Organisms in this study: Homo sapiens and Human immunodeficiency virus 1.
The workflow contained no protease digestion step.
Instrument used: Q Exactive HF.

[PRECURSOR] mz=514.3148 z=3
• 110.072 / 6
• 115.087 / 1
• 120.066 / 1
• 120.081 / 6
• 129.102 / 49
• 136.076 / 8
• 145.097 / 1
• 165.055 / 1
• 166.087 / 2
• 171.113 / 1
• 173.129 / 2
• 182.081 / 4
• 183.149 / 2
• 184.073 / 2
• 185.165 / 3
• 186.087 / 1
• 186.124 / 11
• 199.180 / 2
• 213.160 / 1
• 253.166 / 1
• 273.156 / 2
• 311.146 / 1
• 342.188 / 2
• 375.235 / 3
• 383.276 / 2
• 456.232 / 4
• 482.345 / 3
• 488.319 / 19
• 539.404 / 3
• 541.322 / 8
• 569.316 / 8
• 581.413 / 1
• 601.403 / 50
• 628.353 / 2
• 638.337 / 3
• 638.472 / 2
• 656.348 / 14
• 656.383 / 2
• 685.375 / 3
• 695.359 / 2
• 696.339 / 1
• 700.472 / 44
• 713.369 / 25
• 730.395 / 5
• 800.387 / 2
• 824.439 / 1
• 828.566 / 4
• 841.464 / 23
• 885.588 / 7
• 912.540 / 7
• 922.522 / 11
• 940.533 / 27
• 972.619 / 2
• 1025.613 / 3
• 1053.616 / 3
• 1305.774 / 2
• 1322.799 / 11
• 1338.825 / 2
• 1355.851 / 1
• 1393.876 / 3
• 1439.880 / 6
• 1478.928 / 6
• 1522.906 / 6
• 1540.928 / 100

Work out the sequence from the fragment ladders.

Precursor: m/z 514.3148; charge: 3+; neutral mass: 1539.923 Da.

With water plus a proton (19.018) as the starting point, the y ladder from the C-terminus reads:
y1 120.066: +101.048 = T
y3 375.235: +255.169 = tentatively R + V, order unknown
y4 488.319: +113.084 = L/I
y5 601.403: +113.084 = L/I
y6 700.472: +99.069 = V
y7 828.566: +128.094 = K
y8 885.588: +57.022 = G
y9 972.619: +87.031 = S
y ion 1355.851: +383.232 = a gap (residues unknown)
Whole peptide (MH+) minus the last y ion: 185.08 = tentatively A + N, or G + Q, order unknown

The b-ion series, read from the N-terminus, with a start of 1.007 (one proton):
b2 186.087: +185.080 = tentatively A + N, or G + Q, order unknown
b3 342.188: +156.101 = R
b4 456.232: +114.044 = N
b5 569.316: +113.084 = L/I
b6 656.348: +87.032 = S
b7 713.369: +57.021 = G
b8 841.464: +128.095 = K
b9 940.533: +99.069 = V
b10 1053.616: +113.083 = L/I
b12 1322.799: +269.183 = tentatively L/I + R, order unknown
MH+ - H2O - last b ion: 200.12 = tentatively L/I + S, or T + V, order unknown

Across the two ladders, b 1322.799 to the complement of y 375.235: 156.10 = R
Across the two ladders, b 1322.799 to the complement of y 120.066: 99.07 = V

What the steps support is {185.080}RNLSGKVLLRVT; they leave the rest open. Any L could be I.

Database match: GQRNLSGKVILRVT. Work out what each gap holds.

GQ accounts for the 185.080 gap (calc. 185.080).
Total: 1539.921 Da calculated, 1539.923 Da from the precursor.

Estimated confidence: very high
Ions assigned: y1 120.066, VI-CO internal 185.165, b2 186.087, GK internal 186.124, VI internal 213.160, SGK internal 273.156, b3 342.188, y3 375.235, ILR internal 383.276, b4 456.232, VILR internal 482.345, y4 488.319, a5 541.322, b5 569.316, y5 601.403, a6 628.353, b6-H2O 638.337, b6 656.348, a7 685.375, b7-H2O 695.359, b7-NH3 696.339, y6 700.472, b7 713.369, b8-NH3 824.439, y7 828.566, b8 841.464, y8 885.588, a9 912.540, b9-H2O 922.522, b9 940.533, y9 972.619, b10 1053.616, b12-NH3 1305.774, b12 1322.799, y12-NH3 1338.825, y12 1355.851, precursor 1540.928